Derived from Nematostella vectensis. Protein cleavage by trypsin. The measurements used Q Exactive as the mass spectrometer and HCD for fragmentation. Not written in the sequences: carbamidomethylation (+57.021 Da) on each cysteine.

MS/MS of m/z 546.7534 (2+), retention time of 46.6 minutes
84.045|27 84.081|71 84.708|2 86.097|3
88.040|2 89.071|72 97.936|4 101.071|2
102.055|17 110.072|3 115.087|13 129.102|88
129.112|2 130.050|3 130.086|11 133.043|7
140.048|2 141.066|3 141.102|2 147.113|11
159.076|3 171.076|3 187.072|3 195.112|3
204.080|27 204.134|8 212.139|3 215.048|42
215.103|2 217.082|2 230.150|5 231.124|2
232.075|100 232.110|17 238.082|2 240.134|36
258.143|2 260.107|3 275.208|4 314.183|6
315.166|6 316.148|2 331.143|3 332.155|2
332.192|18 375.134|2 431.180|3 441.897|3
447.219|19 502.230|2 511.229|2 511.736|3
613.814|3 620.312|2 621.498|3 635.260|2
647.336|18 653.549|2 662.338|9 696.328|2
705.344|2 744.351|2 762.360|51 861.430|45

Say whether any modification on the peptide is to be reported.
None.

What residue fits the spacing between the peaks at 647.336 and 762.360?
The difference is 115.024, which corresponds to aspartate (D), residue mass 115.027.

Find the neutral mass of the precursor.
1091.492 Da. Working: subtract the proton mass 1.00728 from the m/z, then multiply by 2.

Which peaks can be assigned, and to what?
84.05: immonium Q-NH3; 84.08: immonium K-NH3; 88.04: immonium D; 101.07: immonium Q; 129.10: y1-H2O; 130.09: y1-NH3; 133.04: immonium C(cam); 147.11: y1; 204.08: a2; 204.13: y2; 232.08: b2; 314.18: y3-H2O; 315.17: y3-NH3; 316.15: internal-VDT; 331.14: b3; 332.19: y3; 375.13: internal-CVD; 431.18: internal-DTVD; 447.22: y4; 502.23: y9-H2O++; 511.23: y9++; 647.34: y6; 744.35: y7-H2O; 762.36: y7; 861.43: y8

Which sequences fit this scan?
ACVDTVDQGK [0.99]

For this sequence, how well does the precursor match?
+0.5 ppm, based on a calculated m/z of 546.7531.

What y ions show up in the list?
y1, y2, y3, y4, y6, y7, y8 and y9.

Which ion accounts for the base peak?
Identity of m/z 232.075: b2 - the first 2 residues (AC), charge 1+.

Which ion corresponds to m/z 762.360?
That's y7 at m/z 762.360, in other words the last 7 residues (DTVDQGK), charge 1+.